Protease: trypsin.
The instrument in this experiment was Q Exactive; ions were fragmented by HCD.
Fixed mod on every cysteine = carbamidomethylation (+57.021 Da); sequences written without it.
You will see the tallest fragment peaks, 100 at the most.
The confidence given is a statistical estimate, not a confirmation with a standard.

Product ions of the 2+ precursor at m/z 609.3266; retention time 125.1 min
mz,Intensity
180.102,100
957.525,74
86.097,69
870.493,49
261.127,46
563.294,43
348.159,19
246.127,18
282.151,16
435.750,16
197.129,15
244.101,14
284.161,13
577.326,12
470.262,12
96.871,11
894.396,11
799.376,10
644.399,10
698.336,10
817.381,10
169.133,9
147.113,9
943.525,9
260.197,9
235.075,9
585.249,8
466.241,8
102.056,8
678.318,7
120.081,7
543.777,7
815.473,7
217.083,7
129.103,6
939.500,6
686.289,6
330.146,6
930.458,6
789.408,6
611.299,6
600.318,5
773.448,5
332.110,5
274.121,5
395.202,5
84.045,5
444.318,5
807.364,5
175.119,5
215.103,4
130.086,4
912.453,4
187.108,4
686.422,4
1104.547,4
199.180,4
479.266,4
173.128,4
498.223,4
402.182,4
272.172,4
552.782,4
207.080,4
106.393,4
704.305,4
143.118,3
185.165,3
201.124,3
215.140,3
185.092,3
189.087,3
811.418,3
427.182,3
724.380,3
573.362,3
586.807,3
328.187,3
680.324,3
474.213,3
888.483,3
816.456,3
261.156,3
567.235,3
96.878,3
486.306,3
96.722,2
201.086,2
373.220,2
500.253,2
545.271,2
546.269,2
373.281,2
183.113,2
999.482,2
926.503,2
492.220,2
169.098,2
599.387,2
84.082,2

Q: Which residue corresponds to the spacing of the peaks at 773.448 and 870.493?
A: The spacing comes out at 97.045. That corresponds to proline (P), residue mass 97.053.

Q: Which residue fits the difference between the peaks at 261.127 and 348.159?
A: The distance between the peaks is 87.032, which fits the residue mass of serine (S), 87.032.

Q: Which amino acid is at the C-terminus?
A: K (lysine).

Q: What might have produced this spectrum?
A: LM(ox)SPEAEAILK
ID confidence: confident, 99%

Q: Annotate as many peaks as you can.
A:
Imm-E-H2O: 84.045
Imm-K-NH3: 84.082
Imm-L/I: 86.097
Imm-E: 102.056
y1-H2O: 129.103
y1-NH3: 130.086
y1: 147.113
internal SP: 185.092
b2-CH4SO: 197.129
internal EA: 201.086
internal M(ox)S-CO: 207.080
internal M(ox)S: 235.075
y2: 260.197
b2: 261.127
b3-CH4SO: 284.161
b3-H2O: 330.146
b3: 348.159
y3: 373.281
internal PEAE: 427.182
y8^2: 435.750
y4: 444.318
y9-H2O^2: 470.262
y9^2: 479.266
internal PEAEA: 498.223
y10-H2O^2: 543.777
y10^2: 552.782
y5: 573.362
precursor-CH4SO^2: 577.326
precursor-H2O^2: 600.318
internal PEAEAI: 611.299
y6: 644.399
y7: 773.448
y8: 870.493
y9: 957.525